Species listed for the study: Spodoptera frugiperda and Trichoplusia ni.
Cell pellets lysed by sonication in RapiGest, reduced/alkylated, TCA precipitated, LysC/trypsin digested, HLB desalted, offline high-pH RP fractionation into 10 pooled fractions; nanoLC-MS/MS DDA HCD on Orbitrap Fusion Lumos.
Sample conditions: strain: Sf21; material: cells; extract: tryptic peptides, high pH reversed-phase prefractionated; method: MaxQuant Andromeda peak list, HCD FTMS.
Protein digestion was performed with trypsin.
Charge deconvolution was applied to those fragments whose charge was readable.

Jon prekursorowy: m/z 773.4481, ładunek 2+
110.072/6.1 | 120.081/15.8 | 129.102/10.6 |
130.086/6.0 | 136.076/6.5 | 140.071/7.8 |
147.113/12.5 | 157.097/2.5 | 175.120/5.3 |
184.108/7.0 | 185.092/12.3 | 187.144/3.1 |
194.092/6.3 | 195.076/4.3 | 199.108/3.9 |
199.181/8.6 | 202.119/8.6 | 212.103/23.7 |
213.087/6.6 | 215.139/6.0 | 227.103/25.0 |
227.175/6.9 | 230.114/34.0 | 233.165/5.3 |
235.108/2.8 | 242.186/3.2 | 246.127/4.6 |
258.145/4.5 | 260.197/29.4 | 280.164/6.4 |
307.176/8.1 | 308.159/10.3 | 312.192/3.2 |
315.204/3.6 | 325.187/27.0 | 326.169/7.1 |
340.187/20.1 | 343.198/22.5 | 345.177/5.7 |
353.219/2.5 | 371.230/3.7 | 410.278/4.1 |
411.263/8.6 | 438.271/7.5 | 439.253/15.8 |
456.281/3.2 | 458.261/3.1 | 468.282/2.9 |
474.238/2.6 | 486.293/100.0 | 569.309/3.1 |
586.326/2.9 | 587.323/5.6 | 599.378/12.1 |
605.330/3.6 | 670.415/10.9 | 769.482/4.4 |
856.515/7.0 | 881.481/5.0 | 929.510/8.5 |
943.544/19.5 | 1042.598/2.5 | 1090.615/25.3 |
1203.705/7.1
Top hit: QTLIFSSVALPEIK
Reliability: uncertain, 60%
Competing matches: QTLLFSSVALPEIK - uncertain, 40%
Peak labels, assuming the first:
* 147.11 = y1
* 260.20 = y2
* 486.29 = y4
* 599.38 = y5
* 670.42 = y6
* 769.48 = y7
* 856.52 = y8
* 943.54 = y9
* 1090.62 = y10
* 1203.71 = y11
* 230.11 = b2
* 343.20 = b3
* 456.28 = b4
* 129.10 = y1-H2O
* 130.09 = y1-NH3
* 242.19 = y2-H2O
* 371.23 = y3-H2O
* 468.28 = y4-H2O
* 212.10 = b2-H2O
* 213.09 = b2-NH3
* 325.19 = b3-H2O
* 326.17 = b3-NH3
* 438.27 = b4-H2O
* 439.25 = b4-NH3
* 586.33 = b5-NH3
* 929.51 = b9-H2O
* 1042.60 = b10-H2O
* 202.12 = a2
* 315.20 = a3
* 187.14 = int(TL-CO)
* 199.11 = int(PE-CO)
* 199.18 = int(LI-CO)
* 215.14 = int(TL)
* 227.10 = int(PE)
* 227.18 = int(LI)
* 235.11 = int(FS)
* 258.15 = int(SVA)
* 340.19 = int(LPE)
* 345.18 = int(SSVA)
* 120.08 = Imm-F